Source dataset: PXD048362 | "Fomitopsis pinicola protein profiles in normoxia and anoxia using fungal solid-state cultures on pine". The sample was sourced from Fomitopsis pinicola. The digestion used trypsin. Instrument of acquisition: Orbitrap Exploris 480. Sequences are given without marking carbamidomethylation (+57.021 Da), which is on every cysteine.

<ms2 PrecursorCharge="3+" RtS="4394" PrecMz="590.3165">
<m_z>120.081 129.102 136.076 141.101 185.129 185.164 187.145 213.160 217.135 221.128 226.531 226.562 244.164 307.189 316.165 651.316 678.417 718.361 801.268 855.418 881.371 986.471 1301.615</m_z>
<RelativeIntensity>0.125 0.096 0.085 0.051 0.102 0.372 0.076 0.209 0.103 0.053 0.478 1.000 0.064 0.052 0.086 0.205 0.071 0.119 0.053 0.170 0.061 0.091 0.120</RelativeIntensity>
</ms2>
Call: VLLAAPFAMHSWNGVR - 90%
Mods: none
Molecular formula: C82H125N23O19S
Theoretical neutral mass: 1767.9243 Da
Cleavages seen: 6 of 15
Source protein: Succinate dehydrogenase cytochrome b560 subunit (FOMPIDRAFT_1045006, S8G691)
Observed mass: 1767.928 Da
Residues whose order the peaks leave open: V1-L2, L3-A5, P6-A8, W12-R16
Peaks accounted for:
316.165 y5++
718.361 y6+
855.418 y7+
986.471 y8+
1301.615 y11+
651.316 y11++
213.160 b2+
185.164 a2+
120.081 Imm-F